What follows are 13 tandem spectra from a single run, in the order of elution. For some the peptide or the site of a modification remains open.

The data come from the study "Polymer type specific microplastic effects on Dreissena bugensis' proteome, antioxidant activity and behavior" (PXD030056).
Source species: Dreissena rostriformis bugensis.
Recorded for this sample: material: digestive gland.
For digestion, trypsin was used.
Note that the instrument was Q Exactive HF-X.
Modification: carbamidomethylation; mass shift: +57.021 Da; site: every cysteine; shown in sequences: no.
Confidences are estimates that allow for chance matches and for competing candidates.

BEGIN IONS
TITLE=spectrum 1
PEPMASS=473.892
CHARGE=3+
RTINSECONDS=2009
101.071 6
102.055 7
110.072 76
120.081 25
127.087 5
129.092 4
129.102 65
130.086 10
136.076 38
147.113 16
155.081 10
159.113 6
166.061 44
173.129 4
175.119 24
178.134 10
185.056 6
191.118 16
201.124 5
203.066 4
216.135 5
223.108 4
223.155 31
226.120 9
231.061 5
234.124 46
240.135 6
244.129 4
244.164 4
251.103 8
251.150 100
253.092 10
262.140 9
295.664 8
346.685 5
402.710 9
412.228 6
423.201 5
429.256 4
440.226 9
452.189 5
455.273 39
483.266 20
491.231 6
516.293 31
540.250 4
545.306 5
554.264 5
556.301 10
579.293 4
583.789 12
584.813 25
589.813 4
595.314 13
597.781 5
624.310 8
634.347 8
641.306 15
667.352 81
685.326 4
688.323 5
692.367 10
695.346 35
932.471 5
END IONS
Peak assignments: 175.119 [y1 +R]; 295.664 [y4^2 +QMR]; 402.710 [y6^2 +VD]; 583.789 [y9^2 +AQY]; 641.306 [y10^2 +D]; 253.092 [b2 +HD]; 452.189 [b4 +AQ]; 688.323 [y5-NH3]; 101.071 [Q immonium]; 110.072 [H immonium]; 136.076 [Y immonium]
Rank 1: HDAQYVDQMRR at M+1 - 85%

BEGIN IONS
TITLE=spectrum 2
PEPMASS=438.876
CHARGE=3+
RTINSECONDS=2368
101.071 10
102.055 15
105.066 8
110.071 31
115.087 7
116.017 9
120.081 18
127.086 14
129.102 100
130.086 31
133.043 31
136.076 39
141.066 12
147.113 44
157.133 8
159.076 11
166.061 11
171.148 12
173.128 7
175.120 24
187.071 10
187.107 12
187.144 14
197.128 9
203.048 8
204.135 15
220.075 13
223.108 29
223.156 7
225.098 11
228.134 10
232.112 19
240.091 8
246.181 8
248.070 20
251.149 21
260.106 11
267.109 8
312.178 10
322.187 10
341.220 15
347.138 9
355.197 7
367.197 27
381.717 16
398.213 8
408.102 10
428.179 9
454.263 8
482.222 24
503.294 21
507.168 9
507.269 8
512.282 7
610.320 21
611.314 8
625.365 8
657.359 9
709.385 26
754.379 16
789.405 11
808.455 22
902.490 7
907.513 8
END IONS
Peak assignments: 147.113 [y1 +K]; 204.135 [y2 +G]; 367.197 [y3 +Y]; 482.222 [y4 +D]; 610.320 [y5 +K]; 709.385 [y6 +V]; 355.197 [y6^2]; 808.455 [y7 +V]; 907.513 [y8 +V]; 454.263 [y8^2]; 248.070 [b2 +CS]; 408.102 [b3 +C]; 507.168 [b4 +V]; 129.102 [y1-H2O]; 130.086 [y1-NH3]; 187.107 [y2-NH3]; 133.043 [a1]; 220.075 [a2]; 347.138 [internal SCV]; 136.076 [Y immonium]
Rank 1: CSCVVVKDYGK - 99%

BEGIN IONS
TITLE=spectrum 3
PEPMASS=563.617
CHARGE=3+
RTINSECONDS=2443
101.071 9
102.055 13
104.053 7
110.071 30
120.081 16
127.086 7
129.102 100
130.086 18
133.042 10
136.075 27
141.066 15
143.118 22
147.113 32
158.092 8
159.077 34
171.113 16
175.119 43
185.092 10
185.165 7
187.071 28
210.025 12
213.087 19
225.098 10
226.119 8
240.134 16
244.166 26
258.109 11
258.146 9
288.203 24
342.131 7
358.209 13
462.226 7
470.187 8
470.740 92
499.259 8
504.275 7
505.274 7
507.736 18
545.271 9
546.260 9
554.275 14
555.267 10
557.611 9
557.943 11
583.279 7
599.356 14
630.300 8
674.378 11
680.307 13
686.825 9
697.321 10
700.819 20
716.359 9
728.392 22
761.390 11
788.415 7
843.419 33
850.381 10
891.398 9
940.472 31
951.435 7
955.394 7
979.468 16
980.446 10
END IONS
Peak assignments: 175.119 [y1 +R]; 288.203 [y2 +L]; 504.275 [y4 +SE]; 674.378 [y6 +AV]; 499.259 [b4]; 507.736 [b8^2]; 700.819 [b12^2]; 158.092 [y1-NH3]; 557.611 [prec-NH3^3]; 102.055 [E immonium]; 505.274 [y4 13C]; 557.943 [prec-NH3^3 13C]
Rank 1: RVENERDDAVSELR at M+1 - 80%

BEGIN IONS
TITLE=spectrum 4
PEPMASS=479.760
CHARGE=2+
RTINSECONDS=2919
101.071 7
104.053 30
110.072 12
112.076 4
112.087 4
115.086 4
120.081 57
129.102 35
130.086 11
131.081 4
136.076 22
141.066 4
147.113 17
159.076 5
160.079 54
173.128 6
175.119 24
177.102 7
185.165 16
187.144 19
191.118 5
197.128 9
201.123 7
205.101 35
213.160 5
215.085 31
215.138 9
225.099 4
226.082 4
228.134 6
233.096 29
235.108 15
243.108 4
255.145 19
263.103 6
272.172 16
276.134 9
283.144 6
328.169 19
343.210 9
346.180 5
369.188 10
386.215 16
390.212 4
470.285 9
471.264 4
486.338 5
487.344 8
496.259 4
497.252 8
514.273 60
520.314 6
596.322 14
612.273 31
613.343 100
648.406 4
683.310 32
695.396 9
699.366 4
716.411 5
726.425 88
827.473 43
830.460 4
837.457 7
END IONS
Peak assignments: 175.119 [y1 +R]; 272.172 [y2 +P]; 386.215 [y3 +N]; 514.273 [y4 +Q]; 613.343 [y5 +V]; 726.425 [y6 +I]; 827.473 [y7 +T]; 233.096 [b2 +MT]; 346.180 [b3 +I]; 255.145 [y2-NH3]; 369.188 [y3-NH3]; 496.259 [y4-H2O]; 497.252 [y4-NH3]; 215.085 [b2-H2O]; 328.169 [b3-H2O]; 205.101 [a2]; 185.165 [internal IV-CO]; 187.144 [internal TI-CO]; 197.128 [internal TI-H2O]; 213.160 [internal IV]; 215.138 [internal TI]; 228.134 [internal VQ]; 243.108 [internal QN]; 101.071 [Q immonium]; 104.053 [M immonium]; 112.087 [R-NH3 immonium]
Rank 1: MTIVQNPR - 99%

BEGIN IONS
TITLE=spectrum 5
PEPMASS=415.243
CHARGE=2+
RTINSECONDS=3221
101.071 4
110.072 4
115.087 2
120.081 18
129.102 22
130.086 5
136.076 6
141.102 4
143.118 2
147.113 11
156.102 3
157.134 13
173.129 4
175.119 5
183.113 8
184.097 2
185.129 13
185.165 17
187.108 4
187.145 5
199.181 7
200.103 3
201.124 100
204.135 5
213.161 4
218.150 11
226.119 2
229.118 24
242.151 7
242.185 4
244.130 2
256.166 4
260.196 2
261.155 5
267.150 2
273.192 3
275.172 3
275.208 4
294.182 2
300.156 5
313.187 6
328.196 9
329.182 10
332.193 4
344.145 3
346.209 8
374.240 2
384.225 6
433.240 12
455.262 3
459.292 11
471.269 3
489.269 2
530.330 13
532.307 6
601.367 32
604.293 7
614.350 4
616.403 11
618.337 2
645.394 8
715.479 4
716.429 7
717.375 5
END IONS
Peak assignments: 147.113 [y1 +K]; 218.150 [y2 +A]; 346.209 [y3 +Q]; 459.292 [y4 +L]; 242.151 [b2 +LQ]; 129.102 [y1-H2O]; 130.086 [y1-NH3]; 201.124 [y2-NH3]; 328.196 [y3-H2O]; 329.182 [y3-NH3]; 313.187 [internal LQA]; 101.071 [Q immonium]
Rank 1: LQELQAK - 65%; alternatively LDAAQALK - 10%

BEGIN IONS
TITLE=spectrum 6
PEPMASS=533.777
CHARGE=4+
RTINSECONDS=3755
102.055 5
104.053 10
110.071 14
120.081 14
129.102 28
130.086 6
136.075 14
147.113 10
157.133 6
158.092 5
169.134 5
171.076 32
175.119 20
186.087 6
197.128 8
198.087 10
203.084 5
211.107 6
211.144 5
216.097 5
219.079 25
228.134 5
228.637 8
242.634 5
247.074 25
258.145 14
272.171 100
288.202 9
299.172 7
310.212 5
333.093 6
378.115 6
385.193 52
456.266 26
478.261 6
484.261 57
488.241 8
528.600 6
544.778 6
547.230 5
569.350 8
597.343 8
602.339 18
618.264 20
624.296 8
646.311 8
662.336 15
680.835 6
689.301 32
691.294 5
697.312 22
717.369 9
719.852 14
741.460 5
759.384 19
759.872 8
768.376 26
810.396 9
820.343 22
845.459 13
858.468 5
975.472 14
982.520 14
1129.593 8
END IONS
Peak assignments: 175.119 [y1 +R]; 288.202 [y2 +I]; 602.339 [y4 +WQ]; 717.369 [y5 +D]; 845.459 [y6 +K]; 982.520 [y7 +H]; 1129.593 [y8 +F]; 662.336 [y10^2 +GH]; 719.852 [y11^2 +N[+0.9840]]; 768.376 [y12^2 +P]; 385.193 [b3 +RNN]; 484.261 [b4 +V]; 242.634 [b4^2]; 597.343 [b5 +I]; 299.172 [b5^2]; 158.092 [y1-NH3]; 456.266 [a4]; 569.350 [a5]; 310.212 [internal VIP]; 691.294 [internal PN[+0.9840]GHFH]; 110.071 [H immonium]; 120.081 [F immonium]
Rank 1: RNNVIPN[+0.9840]GHFHKDWQIR - 90%

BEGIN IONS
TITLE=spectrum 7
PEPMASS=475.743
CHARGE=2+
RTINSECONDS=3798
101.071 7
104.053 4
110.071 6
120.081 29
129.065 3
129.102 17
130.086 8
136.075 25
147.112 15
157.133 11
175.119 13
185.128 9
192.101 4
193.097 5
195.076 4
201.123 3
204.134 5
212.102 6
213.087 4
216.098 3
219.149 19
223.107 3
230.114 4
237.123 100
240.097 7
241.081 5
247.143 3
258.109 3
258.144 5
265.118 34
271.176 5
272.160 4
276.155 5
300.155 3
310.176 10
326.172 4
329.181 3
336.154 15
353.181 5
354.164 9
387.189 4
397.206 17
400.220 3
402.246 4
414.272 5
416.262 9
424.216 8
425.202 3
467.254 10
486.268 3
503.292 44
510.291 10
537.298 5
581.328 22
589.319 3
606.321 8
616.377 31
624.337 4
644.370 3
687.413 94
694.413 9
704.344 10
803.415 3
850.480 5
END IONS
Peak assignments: 147.112 [y1 +K]; 276.155 [y2 +E]; 589.319 [y5 +ALE]; 704.344 [y6 +D]; 803.415 [y7 +V]; 247.143 [b2 +FV]; 129.102 [y1-H2O]; 130.086 [y1-NH3]; 258.144 [y2-H2O]; 387.189 [y3-H2O]; 219.149 [a2]; 120.081 [F immonium]
Rank 1: FVDALEEK - 90%

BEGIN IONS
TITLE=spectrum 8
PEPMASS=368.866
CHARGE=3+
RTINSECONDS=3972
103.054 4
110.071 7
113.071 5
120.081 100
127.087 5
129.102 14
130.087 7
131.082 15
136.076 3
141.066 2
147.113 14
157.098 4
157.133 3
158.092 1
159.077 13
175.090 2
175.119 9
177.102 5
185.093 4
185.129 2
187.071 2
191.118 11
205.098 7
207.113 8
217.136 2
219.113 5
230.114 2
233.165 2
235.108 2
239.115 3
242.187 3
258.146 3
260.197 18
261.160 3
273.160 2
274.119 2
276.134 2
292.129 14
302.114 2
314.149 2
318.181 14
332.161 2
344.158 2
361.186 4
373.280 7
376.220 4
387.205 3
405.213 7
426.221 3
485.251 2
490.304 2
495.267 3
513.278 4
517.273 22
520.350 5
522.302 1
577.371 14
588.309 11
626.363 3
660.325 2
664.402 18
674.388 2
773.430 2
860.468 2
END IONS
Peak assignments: 147.113 [y1 +K]; 376.220 [y3 +TQ]; 513.278 [y4 +H]; 626.363 [y5 +I]; 773.430 [y6 +F]; 860.468 [y7 +S]; 332.161 [b3 +FPS]; 129.102 [y1-H2O]; 130.087 [y1-NH3]; 258.146 [y2-NH3]; 495.267 [y4-H2O]; 314.149 [b3-H2O]; 217.136 [a2]; 485.251 [internal SFIH]; 110.071 [H immonium]; 120.081 [F immonium]
Rank 1: FPSFIHTQK - 95%

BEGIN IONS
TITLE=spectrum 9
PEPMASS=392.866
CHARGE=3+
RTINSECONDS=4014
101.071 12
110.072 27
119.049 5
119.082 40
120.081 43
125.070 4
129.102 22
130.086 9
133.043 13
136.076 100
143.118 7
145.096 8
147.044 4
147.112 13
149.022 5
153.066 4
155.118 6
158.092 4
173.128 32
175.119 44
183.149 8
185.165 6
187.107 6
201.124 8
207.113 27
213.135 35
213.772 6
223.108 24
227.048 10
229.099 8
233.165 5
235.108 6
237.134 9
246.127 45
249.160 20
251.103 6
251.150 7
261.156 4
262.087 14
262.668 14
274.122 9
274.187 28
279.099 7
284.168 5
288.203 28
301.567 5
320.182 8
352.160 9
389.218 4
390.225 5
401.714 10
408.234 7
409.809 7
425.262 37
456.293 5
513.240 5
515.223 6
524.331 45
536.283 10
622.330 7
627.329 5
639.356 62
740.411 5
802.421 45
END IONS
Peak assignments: none
Rank 1: unassigned

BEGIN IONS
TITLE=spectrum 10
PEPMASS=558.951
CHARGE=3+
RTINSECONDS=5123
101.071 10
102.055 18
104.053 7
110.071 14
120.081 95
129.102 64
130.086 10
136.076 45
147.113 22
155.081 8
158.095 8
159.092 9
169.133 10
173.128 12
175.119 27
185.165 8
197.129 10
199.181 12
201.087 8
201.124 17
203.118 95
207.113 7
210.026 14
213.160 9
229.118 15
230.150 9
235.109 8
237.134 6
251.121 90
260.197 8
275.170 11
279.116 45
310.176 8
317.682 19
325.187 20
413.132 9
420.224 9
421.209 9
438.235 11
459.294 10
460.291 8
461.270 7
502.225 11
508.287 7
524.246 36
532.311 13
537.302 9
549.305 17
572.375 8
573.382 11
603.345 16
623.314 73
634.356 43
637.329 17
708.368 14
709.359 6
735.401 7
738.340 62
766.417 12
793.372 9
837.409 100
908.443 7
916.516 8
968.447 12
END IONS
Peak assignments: 147.113 [y1 +K]; 275.170 [y3 +GA]; 461.270 [y5 +SV]; 532.311 [y6 +A]; 603.345 [y7 +A]; 237.134 [b2 +HV]; 508.287 [b5 +TVA]; 637.329 [b6 +E]; 708.368 [b7 +A]; 837.409 [b8 +E]; 908.443 [b9 +A]; 129.102 [y1-H2O]; 130.086 [y1-NH3]; 201.124 [y2-NH3]; 102.055 [E immonium]; 110.071 [H immonium]; 136.076 [Y immonium]
Rank 1: HVTVAEAEAYAASVGAK at M+1 - 90%

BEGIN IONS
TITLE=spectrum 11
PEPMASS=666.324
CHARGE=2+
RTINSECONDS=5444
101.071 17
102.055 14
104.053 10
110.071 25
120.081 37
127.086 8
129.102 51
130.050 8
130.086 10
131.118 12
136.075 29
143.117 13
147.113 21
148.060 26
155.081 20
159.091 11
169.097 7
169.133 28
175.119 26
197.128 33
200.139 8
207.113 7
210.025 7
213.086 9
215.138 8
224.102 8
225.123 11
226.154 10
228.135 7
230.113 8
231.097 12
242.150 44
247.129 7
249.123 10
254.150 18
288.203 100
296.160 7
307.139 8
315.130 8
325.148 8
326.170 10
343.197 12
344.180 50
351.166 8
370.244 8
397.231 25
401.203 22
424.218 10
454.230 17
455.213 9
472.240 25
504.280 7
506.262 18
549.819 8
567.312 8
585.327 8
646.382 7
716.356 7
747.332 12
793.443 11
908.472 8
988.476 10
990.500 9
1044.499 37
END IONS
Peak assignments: 148.060 [y1 +E]; 247.129 [y2 +V]; 344.180 [y3 +P]; 401.203 [y4 +G]; 747.332 [y7 +MTN]; 242.150 [b2 +IQ]; 343.197 [b3 +T]; 472.240 [b4 +E]; 585.327 [b5 +I]; 716.356 [b6 +M]; 988.476 [b9 +TNG]; 130.050 [y1-H2O]; 225.123 [b2-NH3]; 326.170 [b3-NH3]; 454.230 [b4-H2O]; 455.213 [b4-NH3]; 567.312 [b5-H2O]; 254.150 [internal GPV]; 101.071 [Q immonium]; 102.055 [E immonium]; 104.053 [M immonium]
Rank 1: IQTEIMTNGPVE - 90%

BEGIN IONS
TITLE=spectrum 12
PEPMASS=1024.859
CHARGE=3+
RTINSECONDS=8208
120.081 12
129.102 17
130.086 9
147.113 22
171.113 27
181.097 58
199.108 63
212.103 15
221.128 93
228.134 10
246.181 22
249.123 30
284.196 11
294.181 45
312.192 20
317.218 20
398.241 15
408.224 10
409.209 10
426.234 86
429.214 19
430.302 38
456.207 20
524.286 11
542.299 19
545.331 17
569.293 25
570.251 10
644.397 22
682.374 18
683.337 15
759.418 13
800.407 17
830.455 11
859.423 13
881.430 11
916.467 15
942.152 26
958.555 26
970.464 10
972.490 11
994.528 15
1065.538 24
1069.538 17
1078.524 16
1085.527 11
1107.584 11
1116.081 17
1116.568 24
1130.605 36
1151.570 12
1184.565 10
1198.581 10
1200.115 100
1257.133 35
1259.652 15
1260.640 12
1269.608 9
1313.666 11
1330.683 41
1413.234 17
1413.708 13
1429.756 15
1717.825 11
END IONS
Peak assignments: 147.113 [y1 +K]; 246.181 [y2 +V]; 317.218 [y3 +A]; 430.302 [y4 +L]; 545.331 [y5 +D]; 644.397 [y6 +V]; 759.418 [y7 +D]; 830.455 [y8 +A]; 958.555 [y9 +K]; 1130.605 [y11 +GD]; 1259.652 [y12 +E]; 1330.683 [y13 +A]; 1429.756 [y14 +V]; 1717.825 [y16 +CQ]; 859.423 [y16^2]; 1065.538 [y20^2]; 1116.081 [y21^2 +T]; 1151.570 [y22^2 +A]; 1200.115 [y23^2 +P]; 1257.133 [y24^2 +N]; 1313.666 [y25^2 +I]; 942.152 [y27^3 +PT]; 249.123 [b2 +TF]; 129.102 [y1-H2O]; 130.086 [y1-NH3]; 429.214 [b4-H2O]; 542.299 [b5-H2O]; 221.128 [a2]; 171.113 [internal VA]; 181.097 [internal PT-H2O]; 199.108 [internal PT]; 212.103 [internal NP]; 228.134 [internal IN]; 284.196 [internal LAV]; 294.181 [internal PTI-H2O]; 312.192 [internal PTI]; 426.234 [internal PTIN]; 569.293 [internal PATGE[+14.0157]V]; 120.081 [F immonium]
Rank 1: TFPTINPATGE[+14.0157]VICQVAEGDKADVDLAVK - 85%

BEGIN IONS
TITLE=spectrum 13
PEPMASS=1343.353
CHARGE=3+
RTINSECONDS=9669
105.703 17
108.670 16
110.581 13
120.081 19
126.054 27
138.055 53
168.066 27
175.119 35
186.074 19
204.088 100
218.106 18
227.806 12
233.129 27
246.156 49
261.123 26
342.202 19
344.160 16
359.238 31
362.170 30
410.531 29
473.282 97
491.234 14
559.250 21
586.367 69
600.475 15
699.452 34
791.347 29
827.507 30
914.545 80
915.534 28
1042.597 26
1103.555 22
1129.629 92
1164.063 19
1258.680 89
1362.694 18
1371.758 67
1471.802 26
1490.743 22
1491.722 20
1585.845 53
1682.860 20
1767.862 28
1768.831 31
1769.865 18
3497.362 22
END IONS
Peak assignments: 175.119 [y1 +R]; 246.156 [y2 +A]; 359.238 [y3 +L]; 473.282 [y4 +N]; 586.367 [y5 +L]; 699.452 [y6 +L]; 827.507 [y7 +Q]; 914.545 [y8 +S]; 1042.597 [y9 +Q]; 1129.629 [y10 +S]; 1258.680 [y11 +E]; 1371.758 [y12 +I]; 1585.845 [y14 +DV]; 1362.694 [b12]; 1490.743 [b13 +Q]; 1767.862 [b15 +YN]; 1491.722 [y26-NH3^2]; 1164.063 [b20-NH3^2]; 1769.865 [b31-NH3^2]; 233.129 [internal PY-CO]; 261.123 [internal PY]; 342.202 [internal VIE]; 344.160 [internal PYT-H2O]; 362.170 [internal PYT]; 120.081 [F immonium]
Rank 1: E[+14.0157]YASTIPRPFSVQYNPYTQSVDVIESQSQLLNLAR - 25%; alternatively EYASTIPR[+14.0157]PFSVQYNPYTQSVDVIESQSQLLNLAR - 10%